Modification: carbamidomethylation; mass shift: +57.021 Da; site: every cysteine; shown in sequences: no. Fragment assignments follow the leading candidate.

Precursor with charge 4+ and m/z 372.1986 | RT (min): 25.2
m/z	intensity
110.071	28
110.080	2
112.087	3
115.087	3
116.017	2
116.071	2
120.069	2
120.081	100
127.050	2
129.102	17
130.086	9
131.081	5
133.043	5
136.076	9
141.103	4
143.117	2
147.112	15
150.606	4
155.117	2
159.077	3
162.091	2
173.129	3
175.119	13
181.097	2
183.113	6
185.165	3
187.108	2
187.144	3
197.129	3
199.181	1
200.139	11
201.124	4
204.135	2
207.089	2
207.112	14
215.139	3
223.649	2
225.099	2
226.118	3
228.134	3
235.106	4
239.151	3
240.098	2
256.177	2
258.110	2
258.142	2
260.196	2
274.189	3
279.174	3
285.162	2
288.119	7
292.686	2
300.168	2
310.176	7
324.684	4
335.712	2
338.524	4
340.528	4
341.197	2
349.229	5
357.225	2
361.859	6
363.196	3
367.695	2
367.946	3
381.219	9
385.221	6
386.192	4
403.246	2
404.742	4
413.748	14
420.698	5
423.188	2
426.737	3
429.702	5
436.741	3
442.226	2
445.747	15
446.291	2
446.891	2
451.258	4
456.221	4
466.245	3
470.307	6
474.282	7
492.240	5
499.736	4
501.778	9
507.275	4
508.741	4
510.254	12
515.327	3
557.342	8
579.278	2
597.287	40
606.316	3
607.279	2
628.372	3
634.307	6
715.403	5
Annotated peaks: 110.071 = imm H, 112.087 = imm R-17, 120.081 = b(2)-17^2+, 133.043 = imm C(cam), 175.119 = y(1), 239.151 = b(2)-17, 256.177 = b(2), 274.189 = y(2), 279.174 = y(5)^2+, 357.225 = y(3), 367.695 = parent-18^4+, 367.946 = parent-17^4+, 386.192 = b(6)^2+, 403.246 = b(3), 420.698 = b(7)-18^2+, 426.737 = y(8)^2+, 429.702 = b(7)^2+, 456.221 = b(8)-18^2+, 470.307 = y(4), 474.282 = b(4), 499.736 = b(9)-18^2+, 508.741 = b(9)^2+, 557.342 = y(5), 606.316 = a(5), 628.372 = y(6), 634.307 = b(5), 715.403 = y(7)
Candidate sequences:
* VRFACHSASLT[-18.0106]VR | 0.80
* VRFACHSAS[-18.0106]LTVR | 0.05

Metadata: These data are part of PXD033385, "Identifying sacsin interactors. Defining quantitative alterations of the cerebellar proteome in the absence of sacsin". Species in the dataset: Homo sapiens and Mus musculus. Recorded for this sample: strain: C57BL/6; material: cerebellum; genotype: wild type; extract: whole tissue lysate (8 M urea); method: Orbitrap Exploris 480. The proteins had been digested by trypsin. Spectra were acquired by HCD fragmentation.